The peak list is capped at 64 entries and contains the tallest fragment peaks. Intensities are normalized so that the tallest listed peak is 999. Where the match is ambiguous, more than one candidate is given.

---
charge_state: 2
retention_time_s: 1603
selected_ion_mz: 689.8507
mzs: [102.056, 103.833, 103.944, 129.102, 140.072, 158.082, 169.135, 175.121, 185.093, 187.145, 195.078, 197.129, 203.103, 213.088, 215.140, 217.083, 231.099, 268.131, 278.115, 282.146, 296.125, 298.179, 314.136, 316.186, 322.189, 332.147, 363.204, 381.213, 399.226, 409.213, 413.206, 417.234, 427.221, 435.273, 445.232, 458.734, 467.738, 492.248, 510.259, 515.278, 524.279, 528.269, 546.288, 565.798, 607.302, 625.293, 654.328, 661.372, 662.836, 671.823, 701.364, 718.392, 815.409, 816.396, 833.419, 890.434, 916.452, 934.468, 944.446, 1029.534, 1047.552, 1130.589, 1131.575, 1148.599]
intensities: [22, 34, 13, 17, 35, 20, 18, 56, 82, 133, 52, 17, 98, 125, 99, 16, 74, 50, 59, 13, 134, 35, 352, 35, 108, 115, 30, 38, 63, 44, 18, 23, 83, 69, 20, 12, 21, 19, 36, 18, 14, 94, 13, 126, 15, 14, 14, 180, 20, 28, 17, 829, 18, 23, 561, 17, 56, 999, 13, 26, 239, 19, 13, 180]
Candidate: ETTLTDGPEIFR
Probability correct: 99%
Modifications: none
Theoretical neutral mass: 1377.6776 Da
Precursor mass error: +6.7 ppm
Matched intensity: 84%
Bond coverage: 9 of 11
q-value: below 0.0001
Protein match: Branched-chain-amino-acid aminotransferase (ilvE, A0A8S0WG78)
Location: 281-292
Neutral mass: 1377.687 Da
Stretches of unproven order: E1-T2, P8-E9
Fragment annotation:
934.468 y8
718.392 y6
833.419 y7
314.136 b3-H2O
1047.552 y9
1148.599 y10
661.372 y5
187.145 int. TL-CO
565.798 y10-H2O^2+
213.088 b2-H2O
332.147 b3
322.189 y2
215.140 int. TL
203.103 a2
528.269 b5-H2O
427.221 b4-H2O
231.099 b2
435.273 y3
175.121 y1
916.452 y8-H2O
316.186 int. TTL
298.179 int. TTL-H2O
1029.534 y9-H2O
417.234 a4
816.396 y7-NH3
102.056 a1
467.738 y8^2+
445.232 b4
1130.589 y10-H2O
515.278 y9-H2O^2+
815.409 y7-H2O
197.129 int. TL-H2O
701.364 y6-NH3
217.083 int. TD
524.279 y9^2+
1131.575 y10-NH3
458.734 y8-H2O^2+

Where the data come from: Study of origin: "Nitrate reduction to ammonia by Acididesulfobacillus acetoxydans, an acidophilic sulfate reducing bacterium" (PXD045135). In terms of species, the sample is from Acididesulfobacillus acetoxydans. Recorded for this sample: strain: DSM 29876; material: cells; medium: anoxic basal medium with glycerol and yeast extract; time: mid-exponential phase; treatment: sulfate as electron acceptor (20 mM sulfate). The protease here was trypsin. Fragmentation by HCD; spectra measured on Orbitrap Exploris 480.